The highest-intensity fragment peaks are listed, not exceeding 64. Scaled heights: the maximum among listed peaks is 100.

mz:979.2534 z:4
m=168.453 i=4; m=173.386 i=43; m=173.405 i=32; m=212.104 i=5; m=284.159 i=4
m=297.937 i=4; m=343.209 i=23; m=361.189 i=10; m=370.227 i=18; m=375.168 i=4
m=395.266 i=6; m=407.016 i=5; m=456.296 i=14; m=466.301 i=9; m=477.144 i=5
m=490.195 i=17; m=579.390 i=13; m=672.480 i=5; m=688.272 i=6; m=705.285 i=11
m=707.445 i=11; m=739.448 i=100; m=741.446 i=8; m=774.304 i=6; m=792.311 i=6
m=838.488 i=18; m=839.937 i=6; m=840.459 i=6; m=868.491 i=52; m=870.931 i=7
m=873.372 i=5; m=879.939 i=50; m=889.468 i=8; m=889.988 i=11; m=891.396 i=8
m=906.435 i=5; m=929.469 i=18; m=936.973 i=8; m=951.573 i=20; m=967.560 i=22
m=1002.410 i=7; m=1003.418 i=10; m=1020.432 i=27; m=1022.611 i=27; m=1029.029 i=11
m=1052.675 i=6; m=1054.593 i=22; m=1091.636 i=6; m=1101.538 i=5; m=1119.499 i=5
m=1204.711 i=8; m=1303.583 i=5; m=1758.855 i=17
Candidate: LAPIALQMLASIDEETVNFVPNYDSQSVEPSVLPAR
Confidence: fairly confident
Mods: none; Matched intensity: 64%; Cleavages seen: 15 of 35; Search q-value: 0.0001; From protein: DNA topoisomerase (ATP-hydrolyzing) (gyrA, A0A0D8FTI6); Residues: 133-168; Species: Ferrimicrobium acidiphilum
Assigned peaks:
m=168.453 i=4 none; m=173.386 i=43 none; m=173.405 i=32 none; m=212.104 i=5 PN internal; m=284.159 i=4 PSV internal
m=297.937 i=4 none; m=343.209 i=23 y3+; m=361.189 i=10 VNF internal; m=370.227 i=18 y7++; m=375.168 i=4 PNY internal
m=395.266 i=6 b4+; m=407.016 i=5 none; m=456.296 i=14 y4+; m=466.301 i=9 b5+; m=477.144 i=5 none
m=490.195 i=17 PNYD internal; m=579.390 i=13 b6+; m=672.480 i=5 none; m=688.272 i=6 none; m=705.285 i=11 PNYDSQ internal
m=707.445 i=11 b7+; m=739.448 i=100 y7+; m=741.446 i=8 none; m=774.304 i=6 none; m=792.311 i=6 none
m=838.488 i=18 b8+; m=839.937 i=6 none; m=840.459 i=6 none; m=868.491 i=52 y8+; m=870.931 i=7 y16-H2O++
m=873.372 i=5 none; m=879.939 i=50 y16++; m=889.468 i=8 none; m=889.988 i=11 none; m=891.396 i=8 none
m=906.435 i=5 none; m=929.469 i=18 y17++; m=936.973 i=8 none; m=951.573 i=20 b9+; m=967.560 i=22 y9+
m=1002.410 i=7 none; m=1003.418 i=10 none; m=1020.432 i=27 none; m=1022.611 i=27 b10+; m=1029.029 i=11 none
m=1052.675 i=6 none; m=1054.593 i=22 y10+; m=1091.636 i=6 b11-H2O+; m=1101.538 i=5 none; m=1119.499 i=5 none
m=1204.711 i=8 b12-H2O+; m=1303.583 i=5 none; m=1758.855 i=17 none

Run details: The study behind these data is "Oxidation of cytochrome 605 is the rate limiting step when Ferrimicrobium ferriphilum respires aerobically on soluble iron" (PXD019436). Sampled organism(s): Ferrimicrobium acidiphilum DSM 19497. Experimental condition: run type: fraction series; strain: DSM 19497; material: cells; fraction: basic reverse phase fraction 04. Cleaved with trypsin. The peptide ions were fragmented by HCD; the mass spectrometer was Orbitrap Fusion.